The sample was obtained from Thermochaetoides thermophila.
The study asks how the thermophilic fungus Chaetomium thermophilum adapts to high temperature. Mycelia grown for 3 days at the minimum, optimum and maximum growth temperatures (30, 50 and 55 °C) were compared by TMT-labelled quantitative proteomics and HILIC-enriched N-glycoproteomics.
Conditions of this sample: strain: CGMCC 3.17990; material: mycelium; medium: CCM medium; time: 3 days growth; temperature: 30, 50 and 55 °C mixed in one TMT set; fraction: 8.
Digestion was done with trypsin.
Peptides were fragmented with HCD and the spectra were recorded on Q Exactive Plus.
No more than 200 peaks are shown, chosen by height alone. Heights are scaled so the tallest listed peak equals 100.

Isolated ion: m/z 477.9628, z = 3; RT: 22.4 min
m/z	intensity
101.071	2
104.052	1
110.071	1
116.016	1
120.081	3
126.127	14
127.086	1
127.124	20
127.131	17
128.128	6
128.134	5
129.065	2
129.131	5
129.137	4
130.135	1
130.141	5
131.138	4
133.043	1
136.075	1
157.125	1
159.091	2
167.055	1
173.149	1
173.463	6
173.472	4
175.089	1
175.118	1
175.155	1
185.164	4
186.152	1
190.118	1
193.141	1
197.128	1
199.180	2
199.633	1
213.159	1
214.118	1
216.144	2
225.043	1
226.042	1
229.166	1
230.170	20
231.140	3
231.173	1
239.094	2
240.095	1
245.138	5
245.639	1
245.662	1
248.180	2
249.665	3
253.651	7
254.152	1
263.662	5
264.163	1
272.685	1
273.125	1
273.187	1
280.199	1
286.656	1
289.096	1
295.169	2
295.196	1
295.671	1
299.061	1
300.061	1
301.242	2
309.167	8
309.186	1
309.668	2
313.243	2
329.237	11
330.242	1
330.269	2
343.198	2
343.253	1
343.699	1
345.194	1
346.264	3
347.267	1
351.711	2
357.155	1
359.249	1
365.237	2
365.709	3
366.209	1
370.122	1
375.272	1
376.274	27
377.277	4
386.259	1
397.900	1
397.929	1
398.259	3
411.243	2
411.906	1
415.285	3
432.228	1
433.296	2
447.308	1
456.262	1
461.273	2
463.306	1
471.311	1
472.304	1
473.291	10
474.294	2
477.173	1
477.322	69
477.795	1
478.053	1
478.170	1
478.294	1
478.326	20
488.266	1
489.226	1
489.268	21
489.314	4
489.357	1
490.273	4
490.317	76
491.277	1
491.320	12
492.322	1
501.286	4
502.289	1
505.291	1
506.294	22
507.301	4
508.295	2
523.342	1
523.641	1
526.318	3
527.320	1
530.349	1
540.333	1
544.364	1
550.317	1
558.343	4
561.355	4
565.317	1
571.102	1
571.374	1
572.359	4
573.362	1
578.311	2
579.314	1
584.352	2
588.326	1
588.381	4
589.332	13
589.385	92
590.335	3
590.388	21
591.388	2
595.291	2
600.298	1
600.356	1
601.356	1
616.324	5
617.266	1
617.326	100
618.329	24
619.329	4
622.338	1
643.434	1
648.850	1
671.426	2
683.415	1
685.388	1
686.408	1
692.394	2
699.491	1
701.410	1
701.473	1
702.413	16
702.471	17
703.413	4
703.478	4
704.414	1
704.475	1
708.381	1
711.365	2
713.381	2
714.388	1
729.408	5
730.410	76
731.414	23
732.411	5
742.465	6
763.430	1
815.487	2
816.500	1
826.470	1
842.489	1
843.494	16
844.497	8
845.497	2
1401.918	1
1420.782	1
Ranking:
1. (tmt)-VC(cam)QLIVNK(tmt) (99%)
Elemental formula: C58[13C]8H116N14[15N]2O16S
Calculated mass: 1430.8685 Da
Explained intensity: 69%
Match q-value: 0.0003
Organism: Chaetomium thermophilum
Observed mass: 1430.867 Da
Order not fixed by the main ion series: none
Assignments:
376.27 y1
490.32 y2
245.66 y2++
589.39 y3
295.20 y3++
702.47 y4
472.30 y6++
329.24 b1
489.27 b2
617.33 b3
730.41 b4
843.49 b5
359.25 y1-NH3
473.29 y2-NH3
571.37 y3-H2O
572.36 y3-NH3
600.30 b3-NH3
713.38 b4-NH3
826.47 b5-NH3
301.24 a1
461.27 a2
589.33 a3
702.41 a4
185.16 int. IV-CO
213.16 int. IV
214.12 int. VN
289.10 int. C(cam)Q
101.07 imm(Q)
133.04 imm(C(cam))
230.17 intact tag
126.13 reporter ion
127.12 reporter ion
127.13 reporter ion
128.13 reporter ion
128.13 reporter ion
129.13 reporter ion
129.14 reporter ion
130.14 reporter ion
130.14 reporter ion
131.14 reporter ion
231.17 intact tag M+1
330.24 b1 M+1
377.28 y1 M+1
474.29 y2-NH3 M+1
490.27 b2 M+1
491.28 b2 M+2
491.32 y2 M+1
492.32 y2 M+2
573.36 y3-NH3 M+1
590.34 a3 M+1
590.39 y3 M+1
591.39 y3 M+2
618.33 b3 M+1
619.33 b3 M+2
703.41 a4 M+1
703.48 y4 M+1
704.41 a4 M+2
714.39 b4-NH3 M+1
731.41 b4 M+1
732.41 b4 M+2
844.50 b5 M+1
845.50 b5 M+2